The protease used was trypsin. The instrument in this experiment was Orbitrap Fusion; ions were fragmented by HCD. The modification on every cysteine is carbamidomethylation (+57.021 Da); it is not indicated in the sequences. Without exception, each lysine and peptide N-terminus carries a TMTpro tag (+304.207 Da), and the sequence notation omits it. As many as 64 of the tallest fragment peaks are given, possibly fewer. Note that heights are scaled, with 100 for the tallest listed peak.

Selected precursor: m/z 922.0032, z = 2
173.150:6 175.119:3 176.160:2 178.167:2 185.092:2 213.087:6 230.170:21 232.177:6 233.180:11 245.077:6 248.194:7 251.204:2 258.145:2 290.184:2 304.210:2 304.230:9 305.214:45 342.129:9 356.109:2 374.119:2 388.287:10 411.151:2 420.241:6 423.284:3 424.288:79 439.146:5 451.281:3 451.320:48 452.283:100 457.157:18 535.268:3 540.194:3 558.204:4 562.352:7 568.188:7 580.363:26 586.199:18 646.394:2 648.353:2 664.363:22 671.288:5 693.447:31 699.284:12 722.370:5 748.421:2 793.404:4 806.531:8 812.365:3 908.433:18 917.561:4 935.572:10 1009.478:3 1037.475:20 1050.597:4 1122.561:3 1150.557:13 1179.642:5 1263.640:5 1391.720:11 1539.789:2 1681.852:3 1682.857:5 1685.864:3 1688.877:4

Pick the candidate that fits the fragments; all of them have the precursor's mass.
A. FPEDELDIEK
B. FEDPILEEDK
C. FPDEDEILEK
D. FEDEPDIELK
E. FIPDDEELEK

FPDEDEILEK, listed as C.

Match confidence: 0.99
Fragment annotation:
452.283 → b1
424.288 → a1
451.320 → y1
305.214 → tag ion
693.447 → y3
580.363 → y2
664.363 → b3
1037.475 → b6
908.433 → b5
586.199 → internal PDEDE
457.157 → internal PDED
1150.557 → b7
699.284 → internal PDEDEI
1391.720 → y9
935.572 → y5
342.129 → internal PDE
806.531 → y4
562.352 → y2-H2O
213.087 → internal PD
245.077 → internal DE
1263.640 → b8
1179.642 → y7
793.404 → b4
917.561 → y5-H2O
1050.597 → y6
1122.561 → a7
1009.478 → a6
185.092 → internal PD-CO
356.109 → internal EDE-H2O
374.119 → internal EDE